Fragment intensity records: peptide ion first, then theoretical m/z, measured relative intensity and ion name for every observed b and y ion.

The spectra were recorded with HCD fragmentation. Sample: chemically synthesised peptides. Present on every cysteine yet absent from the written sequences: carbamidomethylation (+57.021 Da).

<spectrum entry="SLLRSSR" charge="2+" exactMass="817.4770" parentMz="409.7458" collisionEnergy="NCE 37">
<mz>175.119 201.123 262.151 309.688 349.183 366.230 470.309 557.341 618.368 644.373</mz>
<relInt>999 926 146 171 707 122 146 146 49 146</relInt>
<label>"y1" "b2" "y2" "y5²⁺" "y3" "y6²⁺" "b4" "b5" "y5" "b6"</label>
</spectrum>

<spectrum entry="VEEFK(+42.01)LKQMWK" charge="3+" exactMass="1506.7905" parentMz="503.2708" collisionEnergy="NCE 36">
<mz>147.113 229.118 333.192 358.161 360.697 417.239 464.233 502.292 575.826 592.291 640.347 704.868 720.386 833.470 1003.576 1044.572 1150.644</mz>
<relInt>919 629 959 50 20 50 500 490 669 549 270 370 989 999 480 10 210</relInt>
<label>"y1" "b2" "y2" "b3" "y5²⁺" "y6²⁺" "y3" "y7²⁺" "y8²⁺" "y4" "y9²⁺" "y10²⁺" "y5" "y6" "y7" "b8" "y8"</label>
</spectrum>

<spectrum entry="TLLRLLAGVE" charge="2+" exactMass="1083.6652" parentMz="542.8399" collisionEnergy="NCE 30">
<mz>148.060 215.139 247.129 304.150 375.187 391.268 419.779 484.324 597.408 710.492 757.457 781.529 838.551 870.541 937.619</mz>
<relInt>669 110 130 40 80 30 50 80 50 240 50 280 999 250 500</relInt>
<label>"y1" "b2" "y2" "y3" "y4" "b7²⁺" "b8²⁺" "b4" "b5" "b6" "y7" "b7" "b8" "y8" "b9"</label>
</spectrum>

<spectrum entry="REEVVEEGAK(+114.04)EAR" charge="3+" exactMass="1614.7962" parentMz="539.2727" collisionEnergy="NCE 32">
<mz>175.119 246.156 286.151 307.169 309.172 344.690 371.690 373.201 375.199 415.194 436.211 437.723 464.722 500.241 502.244 514.262 613.330 617.337 688.374 742.373 745.395 871.416 874.438 928.437 999.474 1003.480</mz>
<relInt>110 250 30 40 80 210 90 140 290 230 70 40 70 30 40 999 839 400 260 779 689 200 460 230 120 280</relInt>
<label>"y1" "y2" "b2" "b5²⁺" "y4²⁺" "y5²⁺" "b6²⁺" "y6²⁺" "y3" "b3" "b7²⁺" "y7²⁺" "b8²⁺" "b9²⁺" "y8²⁺" "b4" "b5" "y4" "y5" "b6" "y6" "b7" "y7" "b8" "b9" "y8"</label>
</spectrum>

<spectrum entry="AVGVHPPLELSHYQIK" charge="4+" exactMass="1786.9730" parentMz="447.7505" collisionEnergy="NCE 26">
<mz>147.113 171.113 260.197 344.692 388.208 442.247 444.751 487.933 539.963 551.319 572.986 614.340 662.867 688.378 731.396 775.410 888.494</mz>
<relInt>60 140 30 50 40 100 40 300 699 70 160 130 999 60 70 60 40</relInt>
<label>"y1" "b2" "y2" "y5²⁺" "y6²⁺" "y11³⁺" "y7²⁺" "y12³⁺" "y14³⁺" "y4" "y15³⁺" "y10²⁺" "y11²⁺" "y5" "y12²⁺" "y6" "y7"</label>
</spectrum>

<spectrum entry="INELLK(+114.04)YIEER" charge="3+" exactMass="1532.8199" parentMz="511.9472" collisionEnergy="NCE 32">
<mz>175.119 228.134 273.648 304.162 355.179 357.177 433.204 470.261 476.248 532.790 546.288 583.345 589.332 653.854 709.352 710.875 825.483 951.489 988.546 1064.573 1177.658</mz>
<relInt>140 220 20 330 20 529 659 230 200 160 639 60 80 90 999 50 30 260 30 160 60</relInt>
<label>"y1" "b2" "y4²⁺" "y2" "y5²⁺" "b3" "y3" "b4" "y6²⁺" "y7²⁺" "y4" "b5" "y8²⁺" "y9²⁺" "y5" "y10²⁺" "b6" "y6" "b7" "y7" "y8"</label>
</spectrum>

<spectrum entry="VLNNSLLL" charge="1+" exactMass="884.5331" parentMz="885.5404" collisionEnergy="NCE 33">
<mz>213.160 327.203 441.246 528.278 641.362 754.446</mz>
<relInt>500 619 310 999 440 150</relInt>
<label>"b2" "b3" "b4" "b5" "b6" "b7"</label>
</spectrum>

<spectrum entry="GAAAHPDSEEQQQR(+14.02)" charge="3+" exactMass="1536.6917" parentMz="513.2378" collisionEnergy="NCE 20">
<mz>129.066 189.135 200.103 223.130 287.159 317.193 351.680 408.199 418.680 445.252 483.202 547.231 565.757 573.310 611.260 620.279 634.287 669.805 675.289 702.353 705.324 707.311 836.353 965.396 1093.454 1130.507</mz>
<relInt>260 90 60 20 120 240 130 80 190 539 380 280 110 390 120 50 20 150 50 180 999 70 360 200 50 20</relInt>
<label>"b2" "y1" "b3" "y3²⁺" "y4²⁺" "y2" "y5²⁺" "b5" "b9²⁺" "y3" "b10²⁺" "b11²⁺" "y9²⁺" "y4" "b12²⁺" "b7" "y10²⁺" "y11²⁺" "b13²⁺" "y5" "y12²⁺" "b8" "b9" "b10" "b11" "y9"</label>
</spectrum>

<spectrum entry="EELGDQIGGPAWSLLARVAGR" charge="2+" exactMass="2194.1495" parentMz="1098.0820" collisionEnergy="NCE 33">
<mz>175.119 232.140 259.092 303.178 402.246 648.880 672.284 677.391 705.902 762.444 826.473 912.497 969.039 1033.561 1410.796</mz>
<relInt>110 60 90 70 60 70 70 50 40 60 999 50 340 90 60</relInt>
<label>"y1" "y2" "b2" "y3" "y4" "y12²⁺" "b6" "y13²⁺" "y14²⁺" "y15²⁺" "y16²⁺" "y18²⁺" "y19²⁺" "y20²⁺" "y14"</label>
</spectrum>

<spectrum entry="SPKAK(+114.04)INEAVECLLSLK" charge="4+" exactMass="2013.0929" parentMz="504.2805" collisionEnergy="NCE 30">
<mz>147.113 157.097 185.092 230.660 260.197 287.202 313.187 313.685 328.182 347.229 367.217 370.227 384.224 427.248 460.313 491.769 527.288 573.397 576.822 626.362 641.344 721.359 733.428 739.446 777.901 853.489 862.470 961.539 982.532 1053.569</mz>
<relInt>310 90 60 50 220 20 60 30 50 759 70 40 60 40 999 280 709 500 480 100 430 330 490 120 90 40 350 80 40 90</relInt>
<label>"y1" "b3²⁺" "b2" "y4²⁺" "y2" "y5²⁺" "b3" "b5²⁺" "b8³⁺" "y3" "y6²⁺" "b6²⁺" "b4" "b7²⁺" "y4" "b8²⁺" "b9²⁺" "y5" "b10²⁺" "b5" "b11²⁺" "b12²⁺" "y6" "b6" "b13²⁺" "b7" "y7" "y8" "b8" "b9"</label>
</spectrum>

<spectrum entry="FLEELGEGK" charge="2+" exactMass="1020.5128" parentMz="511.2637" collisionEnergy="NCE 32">
<mz>147.113 204.134 261.160 333.177 390.198 437.729 503.282 519.245 632.325 761.368</mz>
<relInt>330 280 350 70 410 50 340 30 380 999</relInt>
<label>"y1" "y2" "b2" "y3" "y4" "y8²⁺" "y5" "b4" "y6" "y7"</label>
</spectrum>